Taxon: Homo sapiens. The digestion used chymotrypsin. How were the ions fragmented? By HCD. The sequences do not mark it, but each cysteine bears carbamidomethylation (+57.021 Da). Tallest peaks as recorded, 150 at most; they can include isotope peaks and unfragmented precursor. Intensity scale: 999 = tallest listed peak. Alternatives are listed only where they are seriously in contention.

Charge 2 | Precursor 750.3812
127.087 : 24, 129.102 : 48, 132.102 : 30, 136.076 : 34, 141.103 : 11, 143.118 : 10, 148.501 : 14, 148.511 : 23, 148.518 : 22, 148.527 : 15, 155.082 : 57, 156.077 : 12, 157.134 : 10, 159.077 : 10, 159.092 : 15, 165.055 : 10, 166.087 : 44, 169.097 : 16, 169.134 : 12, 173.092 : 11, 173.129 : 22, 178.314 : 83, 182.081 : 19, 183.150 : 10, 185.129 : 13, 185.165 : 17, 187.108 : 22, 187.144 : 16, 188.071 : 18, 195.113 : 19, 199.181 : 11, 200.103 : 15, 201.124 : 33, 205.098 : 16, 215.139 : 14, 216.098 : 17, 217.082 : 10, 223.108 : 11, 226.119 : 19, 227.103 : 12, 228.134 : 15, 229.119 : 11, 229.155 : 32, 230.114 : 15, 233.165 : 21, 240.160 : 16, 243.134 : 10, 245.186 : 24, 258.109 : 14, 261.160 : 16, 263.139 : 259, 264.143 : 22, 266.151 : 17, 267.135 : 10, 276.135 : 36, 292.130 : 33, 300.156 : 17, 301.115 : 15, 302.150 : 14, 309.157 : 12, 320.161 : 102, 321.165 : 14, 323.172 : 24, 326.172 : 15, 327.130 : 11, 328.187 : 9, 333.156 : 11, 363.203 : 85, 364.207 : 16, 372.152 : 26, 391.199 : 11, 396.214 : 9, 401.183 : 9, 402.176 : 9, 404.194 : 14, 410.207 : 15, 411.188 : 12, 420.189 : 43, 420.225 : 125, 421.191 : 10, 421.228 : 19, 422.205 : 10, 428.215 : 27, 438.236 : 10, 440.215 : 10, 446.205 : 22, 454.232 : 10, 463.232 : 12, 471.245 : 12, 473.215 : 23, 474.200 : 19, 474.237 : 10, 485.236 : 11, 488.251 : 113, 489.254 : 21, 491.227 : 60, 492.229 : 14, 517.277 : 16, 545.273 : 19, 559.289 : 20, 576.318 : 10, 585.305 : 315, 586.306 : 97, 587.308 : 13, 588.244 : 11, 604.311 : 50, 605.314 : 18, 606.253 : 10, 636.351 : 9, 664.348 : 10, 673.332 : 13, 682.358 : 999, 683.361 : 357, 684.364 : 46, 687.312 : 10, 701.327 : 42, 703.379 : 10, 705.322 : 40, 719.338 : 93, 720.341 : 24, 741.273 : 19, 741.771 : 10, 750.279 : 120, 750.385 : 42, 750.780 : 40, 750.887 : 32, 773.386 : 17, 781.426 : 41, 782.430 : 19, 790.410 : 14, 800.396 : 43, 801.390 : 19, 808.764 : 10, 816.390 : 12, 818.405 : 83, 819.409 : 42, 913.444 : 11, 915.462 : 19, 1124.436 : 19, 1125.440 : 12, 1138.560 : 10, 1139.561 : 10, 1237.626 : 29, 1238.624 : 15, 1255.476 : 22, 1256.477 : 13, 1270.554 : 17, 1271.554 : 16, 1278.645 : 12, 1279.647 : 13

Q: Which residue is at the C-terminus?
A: It is phenylalanine (F).

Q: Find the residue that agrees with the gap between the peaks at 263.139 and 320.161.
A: The gap comes to 57.022. The residue that fits is glycine (G), residue mass 57.021.

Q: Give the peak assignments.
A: 166.087 [y1 +F] | 263.139 [y2 +P] | 320.161 [y3 +G] | 391.199 [y4 +A] | 488.251 [y5 +P] | 585.305 [y6 +P] | 682.358 [y7 +P] | 781.426 [y8 +V] | 292.130 [b3 +SGF] | 420.189 [b4 +Q] | 491.227 [b5 +A] | 604.311 [b6 +L] | 719.338 [b7 +D] | 818.405 [b8 +V] | 915.462 [b9 +P] | 1237.626 [b13] | 302.150 [y3-H2O] | 402.176 [b4-H2O] | 473.215 [b5-H2O] | 474.200 [b5-NH3] | 701.327 [b7-H2O] | 800.396 [b8-H2O] | 463.232 [a5] | 576.318 [a6] | 790.410 [a8] | 750.385 [precursor^2+] | 127.087 [int(GP-CO)] | 141.103 [int(PA-CO)] | 155.082 [int(GP)] | 157.134 [int(AL-CO)] | 169.097 [int(PA)] | 185.129 [int(AL)] | 195.113 [int(PP)] | 200.103 [int(QA)] | 201.124 [int(LD-CO)] | 205.098 [int(GF)] | 226.119 [int(PAG)] | 229.119 [int(LD)] | 266.151 [int(PPA)] | 276.135 [int(FQ)] | 300.156 [int(ALD)] | 323.172 [int(PPAG)] | 328.187 [int(LDV)] | 333.156 [int(GFQ)] | 363.203 [int(PPPA)] | 404.194 [int(GFQA)] | 420.225 [int(PPPAG)] | 428.215 [int(QALD)] | 517.277 [int(PPPAGP)] | 264.143 [y2 13C] | 321.165 [y3 13C] | 364.207 [int(PPPA) 13C] | 421.191 [b4 13C] | 421.228 [int(PPPAG) 13C] | 489.254 [y5 13C] | 492.229 [b5 13C] | 586.306 [y6 13C] | 587.308 [y6 13C2] | 605.314 [b6 13C] | 683.361 [y7 13C] | 684.364 [y7 13C2] | 720.341 [b7 13C] | 750.887 [precursor^2+ 13C] | 782.430 [y8 13C] | 819.409 [b8 13C] | 1238.624 [b13 13C]

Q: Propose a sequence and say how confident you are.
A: SGFQALDVPPPAGPF - 0.99

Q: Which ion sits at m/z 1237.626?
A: Ion b13 is the peak at m/z 1237.626: the first 13 residues (SGFQALDVPPPAG), charge 1+.

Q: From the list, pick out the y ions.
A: y1, y2, y3, y4, y5, y6, y7 and y8.

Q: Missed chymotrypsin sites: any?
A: n = 2; after F3 and L6.

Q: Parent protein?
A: Napsin-A (NAPSA, O96009), residues 356 to 370.